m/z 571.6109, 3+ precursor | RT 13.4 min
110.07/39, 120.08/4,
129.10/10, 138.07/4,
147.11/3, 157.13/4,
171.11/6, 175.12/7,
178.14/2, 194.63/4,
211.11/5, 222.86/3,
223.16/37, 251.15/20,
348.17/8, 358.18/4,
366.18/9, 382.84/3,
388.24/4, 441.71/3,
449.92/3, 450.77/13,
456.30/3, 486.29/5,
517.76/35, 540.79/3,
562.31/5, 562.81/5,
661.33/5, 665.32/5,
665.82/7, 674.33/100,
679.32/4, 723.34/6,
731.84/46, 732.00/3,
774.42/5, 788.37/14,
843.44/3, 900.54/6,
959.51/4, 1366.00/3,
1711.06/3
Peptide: HIDPTDAGGQFADRGR
Conf.: 0.90
Next best: -
Modified residues: none
Chemical formula: C71H109N25O25
Calculated monoisotopic mass: 1711.8026 Da
Error: +4.8 ppm
Intensity explained: 72%
Cleavages seen: 5 of 15
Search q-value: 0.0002
Observed mass: 1711.811 Da
Annotation: 110.07 = immonium H; 120.08 = immonium F; 175.12 = y1; 194.63 = y3^2; 223.16 = a2; 251.15 = b2; 348.17 = b3-H2O; 366.18 = b3; 388.24 = y3; 517.76 = y10^2; 665.32 = y13-H2O^2; 665.82 = y13-NH3^2; 674.33 = y13^2; 679.32 = b6; 723.34 = y14-NH3^2; 731.84 = y14^2

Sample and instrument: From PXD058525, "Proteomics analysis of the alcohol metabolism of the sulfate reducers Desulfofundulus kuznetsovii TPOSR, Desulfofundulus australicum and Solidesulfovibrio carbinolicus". Recorded for this sample: material: cells; genotype: wild type; treatment: electron donor: ethanol; dose: 20 mM; medium: sulfate basal medium with cobalt and vitamin B12; time: mid-exponential phase. Enzyme: trypsin. Mass spectrometer Orbitrap Exploris 480, fragmentation HCD.